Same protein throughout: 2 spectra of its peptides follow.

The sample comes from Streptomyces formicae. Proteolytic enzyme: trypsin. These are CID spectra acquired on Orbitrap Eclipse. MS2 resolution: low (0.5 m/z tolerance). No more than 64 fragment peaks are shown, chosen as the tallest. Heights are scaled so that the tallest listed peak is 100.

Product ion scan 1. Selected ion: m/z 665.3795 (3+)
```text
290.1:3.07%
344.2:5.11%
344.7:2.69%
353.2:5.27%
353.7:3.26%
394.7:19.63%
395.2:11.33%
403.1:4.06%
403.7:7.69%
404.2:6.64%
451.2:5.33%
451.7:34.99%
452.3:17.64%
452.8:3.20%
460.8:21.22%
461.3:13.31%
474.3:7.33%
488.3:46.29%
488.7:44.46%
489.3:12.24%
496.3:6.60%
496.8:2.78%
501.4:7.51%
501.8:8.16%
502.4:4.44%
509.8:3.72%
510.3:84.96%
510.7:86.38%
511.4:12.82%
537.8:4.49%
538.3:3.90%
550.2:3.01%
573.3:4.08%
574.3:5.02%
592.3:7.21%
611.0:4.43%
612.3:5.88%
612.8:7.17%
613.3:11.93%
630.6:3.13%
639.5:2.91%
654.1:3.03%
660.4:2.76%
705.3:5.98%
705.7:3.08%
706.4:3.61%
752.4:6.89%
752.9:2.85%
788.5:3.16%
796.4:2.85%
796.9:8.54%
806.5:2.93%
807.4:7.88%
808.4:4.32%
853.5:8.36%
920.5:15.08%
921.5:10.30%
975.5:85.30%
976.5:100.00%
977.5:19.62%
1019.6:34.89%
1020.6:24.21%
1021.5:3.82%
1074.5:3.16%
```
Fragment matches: 290.1 y2+, 403.1 y3+, 474.3 y4+, 573.3 y5+, 660.4 y6+, 807.4 y7+, 975.5 y9+, 488.3 y9++, 1074.5 y10+, 537.8 y10++, 592.3 b3+, 705.3 b4+, 806.5 b5+, 920.5 b6+, 460.8 b6++, 1019.6 b7+, 510.3 b7++, 796.9 b13++, 808.4 y7+ M+1, 921.5 b6+ M+1, 1020.6 b7+ M+1
Best hit: [TMTpro]-SVTLTNVPAFSVALDR [secure]

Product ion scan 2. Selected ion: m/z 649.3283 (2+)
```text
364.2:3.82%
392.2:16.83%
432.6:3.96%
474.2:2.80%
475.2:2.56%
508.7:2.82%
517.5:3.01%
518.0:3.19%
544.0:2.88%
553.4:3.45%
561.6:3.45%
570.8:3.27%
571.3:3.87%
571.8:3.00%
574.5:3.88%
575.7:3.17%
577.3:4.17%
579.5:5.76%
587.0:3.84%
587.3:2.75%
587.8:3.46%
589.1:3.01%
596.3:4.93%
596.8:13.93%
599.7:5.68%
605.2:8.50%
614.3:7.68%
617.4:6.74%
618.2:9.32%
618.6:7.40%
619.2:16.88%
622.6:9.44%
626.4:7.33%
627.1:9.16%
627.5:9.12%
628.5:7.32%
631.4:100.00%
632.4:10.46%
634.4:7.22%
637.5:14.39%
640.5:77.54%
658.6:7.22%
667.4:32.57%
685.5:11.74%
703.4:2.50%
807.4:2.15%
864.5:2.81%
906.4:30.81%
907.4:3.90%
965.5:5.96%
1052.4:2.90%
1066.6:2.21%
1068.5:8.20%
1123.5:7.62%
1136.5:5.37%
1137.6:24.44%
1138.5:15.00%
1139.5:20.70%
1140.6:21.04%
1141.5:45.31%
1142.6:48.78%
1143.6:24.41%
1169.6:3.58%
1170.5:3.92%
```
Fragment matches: 906.4 y9+, 392.2 b1+, 807.4 b5+, 864.5 b6+, 965.5 b7+, 1052.4 b8+, 1123.5 b9+, 474.2 y5-NH3+, 631.4 b3-H2O+, 364.2 a1+, 640.5 p-H2O++, 632.4 b3-H2O+ M+1, 907.4 y9+ M+1
Best hit: [TMTpro]-SPC[Carbamidomethyl]GTGTSAR [secure]

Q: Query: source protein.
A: 4-hydroxyproline epimerase (KY5_6953c, A0A291QJT1).

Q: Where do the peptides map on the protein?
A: SVTLTNVPAFSVALDR (139-154), SPCGTGTSAR (253-262).

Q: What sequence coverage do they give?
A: That is 26 of 334 residues, so 8%.